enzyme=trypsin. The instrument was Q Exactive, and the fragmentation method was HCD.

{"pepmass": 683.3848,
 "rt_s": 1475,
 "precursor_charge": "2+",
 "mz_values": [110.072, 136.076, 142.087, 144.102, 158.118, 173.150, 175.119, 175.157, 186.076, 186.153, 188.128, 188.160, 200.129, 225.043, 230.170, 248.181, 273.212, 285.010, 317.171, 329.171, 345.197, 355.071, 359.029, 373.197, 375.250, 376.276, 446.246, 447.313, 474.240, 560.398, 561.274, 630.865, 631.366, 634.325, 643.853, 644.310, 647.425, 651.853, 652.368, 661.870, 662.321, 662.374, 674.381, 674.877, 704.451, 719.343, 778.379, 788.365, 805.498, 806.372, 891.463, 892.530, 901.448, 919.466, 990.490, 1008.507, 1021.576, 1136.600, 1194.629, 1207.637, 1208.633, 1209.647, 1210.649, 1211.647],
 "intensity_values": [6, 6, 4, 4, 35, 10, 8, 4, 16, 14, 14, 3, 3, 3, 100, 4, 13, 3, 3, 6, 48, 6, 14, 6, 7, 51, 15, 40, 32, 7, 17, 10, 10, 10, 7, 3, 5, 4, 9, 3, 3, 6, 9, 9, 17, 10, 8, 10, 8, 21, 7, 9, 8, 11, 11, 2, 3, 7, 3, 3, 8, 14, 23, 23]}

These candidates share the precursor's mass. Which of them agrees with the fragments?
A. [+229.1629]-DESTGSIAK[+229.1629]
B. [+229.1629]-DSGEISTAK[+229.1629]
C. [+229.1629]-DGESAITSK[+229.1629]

Candidate A, [+229.1629]-DESTGSIAK[+229.1629].

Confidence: 0.99
Ions assigned:
| m/z | ion |
|---|---|
| 376.276 | y1 |
| 447.313 | y2 |
| 560.398 | y3 |
| 647.425 | y4 |
| 704.451 | y5 |
| 805.498 | y6 |
| 892.530 | y7 |
| 1021.576 | y8 |
| 345.197 | b1 |
| 474.240 | b2 |
| 561.274 | b3 |
| 662.321 | b4 |
| 719.343 | b5 |
| 806.372 | b6 |
| 919.466 | b7 |
| 990.490 | b8 |
| 644.310 | b4-H2O |
| 788.365 | b6-H2O |
| 901.448 | b7-H2O |
| 446.246 | a2 |
| 634.325 | a4 |
| 778.379 | a6 |
| 891.463 | a7 |
| 674.381 | precursor-H2O 2+ |
| 674.877 | precursor-NH3 2+ |
| 230.170 | cleaved tag |